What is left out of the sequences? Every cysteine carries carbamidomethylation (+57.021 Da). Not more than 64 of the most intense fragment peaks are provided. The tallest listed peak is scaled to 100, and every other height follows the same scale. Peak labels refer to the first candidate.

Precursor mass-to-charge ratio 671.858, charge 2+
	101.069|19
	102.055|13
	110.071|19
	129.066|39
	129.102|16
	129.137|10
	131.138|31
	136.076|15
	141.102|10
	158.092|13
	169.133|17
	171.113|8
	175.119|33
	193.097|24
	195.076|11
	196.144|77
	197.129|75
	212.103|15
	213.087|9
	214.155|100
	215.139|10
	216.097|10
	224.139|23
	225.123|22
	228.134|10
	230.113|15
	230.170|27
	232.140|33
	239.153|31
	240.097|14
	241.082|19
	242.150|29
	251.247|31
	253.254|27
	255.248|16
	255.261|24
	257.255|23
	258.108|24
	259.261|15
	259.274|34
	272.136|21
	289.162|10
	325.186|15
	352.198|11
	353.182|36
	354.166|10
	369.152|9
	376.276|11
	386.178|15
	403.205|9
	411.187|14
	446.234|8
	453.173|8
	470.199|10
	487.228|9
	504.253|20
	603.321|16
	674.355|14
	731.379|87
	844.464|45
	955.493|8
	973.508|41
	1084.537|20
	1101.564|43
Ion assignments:
m/z 175.12: y1 +R
m/z 289.16: y2 +N
m/z 403.21: y3 +N
m/z 504.25: y4 +T
m/z 603.32: y5 +V
m/z 674.36: y6 +A
m/z 731.38: y7 +G
m/z 844.46: y8 +L
m/z 973.51: y9 +E
m/z 1101.56: y10 +Q
m/z 242.15: b2 +QI
m/z 158.09: y1-NH3
m/z 272.14: y2-NH3
m/z 386.18: y3-NH3
m/z 487.23: y4-NH3
m/z 955.49: y9-H2O
m/z 1084.54: y10-NH3
m/z 224.14: b2-H2O
m/z 225.12: b2-NH3
m/z 352.20: b3-H2O
m/z 353.18: b3-NH3
m/z 101.07: a1
m/z 214.16: a2
m/z 129.07: GA internal
m/z 171.11: LG internal
m/z 216.10: TN internal
m/z 228.13: GAV internal
m/z 230.11: QE-CO internal
m/z 240.10: QE-H2O internal
m/z 258.11: QE internal
m/z 102.06: imm. E
Peptide matches:
  QIQELGAVTNNR (99%)
Bonds covered: 10 of 11
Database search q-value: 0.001
Species: Mytilus galloprovincialis
Precursor neutral mass: 1341.701 Da

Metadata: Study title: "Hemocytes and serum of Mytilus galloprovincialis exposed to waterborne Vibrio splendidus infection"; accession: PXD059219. The sample is from Mytilus galloprovincialis. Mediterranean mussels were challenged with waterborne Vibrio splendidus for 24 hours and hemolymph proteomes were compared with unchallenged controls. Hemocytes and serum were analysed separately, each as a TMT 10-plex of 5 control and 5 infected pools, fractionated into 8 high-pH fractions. Sample details: run type: fraction series; material: hemocytes; tmt mix: 5 control and 5 Vibrio splendidus infected pools; fraction: high pH fraction 1. Proteolysis: trypsin. Source instrument: LTQ Orbitrap Elite.